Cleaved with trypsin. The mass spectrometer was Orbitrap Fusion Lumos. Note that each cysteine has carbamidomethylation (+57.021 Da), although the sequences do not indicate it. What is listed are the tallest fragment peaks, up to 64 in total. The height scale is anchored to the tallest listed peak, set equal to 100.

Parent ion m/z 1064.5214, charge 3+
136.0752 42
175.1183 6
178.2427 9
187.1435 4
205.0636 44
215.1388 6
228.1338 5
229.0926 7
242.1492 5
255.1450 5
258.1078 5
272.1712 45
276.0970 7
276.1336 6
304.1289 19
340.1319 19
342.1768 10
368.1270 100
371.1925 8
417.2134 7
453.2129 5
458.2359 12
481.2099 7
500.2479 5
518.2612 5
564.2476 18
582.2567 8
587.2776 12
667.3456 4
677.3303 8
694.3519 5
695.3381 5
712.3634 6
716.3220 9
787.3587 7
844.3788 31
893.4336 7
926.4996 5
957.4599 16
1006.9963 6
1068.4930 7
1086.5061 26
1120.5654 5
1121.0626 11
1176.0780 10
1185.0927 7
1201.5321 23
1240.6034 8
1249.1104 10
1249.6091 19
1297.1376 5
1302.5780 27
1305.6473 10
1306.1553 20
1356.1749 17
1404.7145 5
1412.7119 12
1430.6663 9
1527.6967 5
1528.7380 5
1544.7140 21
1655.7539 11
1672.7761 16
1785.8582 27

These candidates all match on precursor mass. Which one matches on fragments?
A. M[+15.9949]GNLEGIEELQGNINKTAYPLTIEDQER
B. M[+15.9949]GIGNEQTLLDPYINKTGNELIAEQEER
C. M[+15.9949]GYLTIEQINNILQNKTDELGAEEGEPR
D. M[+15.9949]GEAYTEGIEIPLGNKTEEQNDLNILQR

C, i.e. M[+15.9949]GYLTIEQINNILQNKTDELGAEEGEPR.

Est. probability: 99%
Peak annotations: immonium Y (136.0752), y1 (175.1183), LT-CO internal (187.1435), b2 (205.0636), LT internal (215.1388), IN internal (228.1338), NN internal (229.0926), QI internal (242.1492), y2-NH3 (255.1450), EQ internal (258.1078), y2 (272.1712), b3-CH4SO (304.1289), a3 (340.1319), INN internal (342.1768), b3 (368.1270), IEQ internal (371.1925), b4-CH4SO (417.2134), a4 (453.2129), y4 (458.2359), b4 (481.2099), b5-CH4SO (518.2612), b5-H2O (564.2476), b5 (582.2567), y5 (587.2776), a6 (667.3456), b6-H2O (677.3303), b6 (695.3381), y6 (716.3220), y7 (787.3587), y8 (844.3788), y16++ (893.4336), y9 (957.4599), y18++ (1006.9963), y10-H2O (1068.4930), y10 (1086.5061), y20++ (1120.5654), y20++ isotope (1121.0626), y21-NH3++ (1176.0780), y11 (1201.5321), y22-NH3++ (1240.6034), y22++ (1249.1104), y22++ isotope (1249.6091), y23-NH3++ (1297.1376), y12 (1302.5780), y23++ (1305.6473), y23++ isotope (1306.1553), y24++ (1356.1749), y25++ (1412.7119), y13 (1430.6663), y14-NH3 (1527.6967), y14 (1544.7140), y15-NH3 (1655.7539), y15 (1672.7761), y16 (1785.8582)